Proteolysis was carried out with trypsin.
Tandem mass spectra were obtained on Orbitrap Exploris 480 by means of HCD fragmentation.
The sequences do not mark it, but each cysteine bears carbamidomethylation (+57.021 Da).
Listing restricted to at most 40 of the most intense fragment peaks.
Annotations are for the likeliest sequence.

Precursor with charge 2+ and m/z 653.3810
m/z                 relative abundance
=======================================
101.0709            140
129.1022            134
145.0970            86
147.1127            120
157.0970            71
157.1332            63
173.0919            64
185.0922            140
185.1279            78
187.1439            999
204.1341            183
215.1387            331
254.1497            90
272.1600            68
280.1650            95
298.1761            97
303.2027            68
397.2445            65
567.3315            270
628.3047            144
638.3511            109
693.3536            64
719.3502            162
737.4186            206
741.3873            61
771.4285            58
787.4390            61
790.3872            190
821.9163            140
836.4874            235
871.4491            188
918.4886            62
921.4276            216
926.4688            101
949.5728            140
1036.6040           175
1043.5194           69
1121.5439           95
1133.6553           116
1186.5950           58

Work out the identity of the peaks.
| m/z | ion |
|---|---|
| 147.1127 | y1 +K |
| 638.3511 | y5 |
| 737.4186 | y6 +V |
| 836.4874 | y7 +V |
| 949.5728 | y8 +L |
| 1036.6040 | y9 +S |
| 1133.6553 | y10 +P |
| 567.3315 | y10 2+ |
| 173.0919 | b2 +AT |
| 129.1022 | y1-H2O |
| 145.0970 | a2 |
| 280.1650 | internal-PSL-H2O |
| 298.1761 | internal-PSL |
| 397.2445 | internal-PSLV |

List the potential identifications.
ATPSLVVYNLTK
Match probability: 90%
Competing matches: none in contention
Likely interfering peptide: IASIMAGEGMLGR, 2+, precursor 653.34. Ions: b2 185.1279, b3 272.1600, y7 719.3502, y8 790.3872, y9 921.4276, y11 1121.5439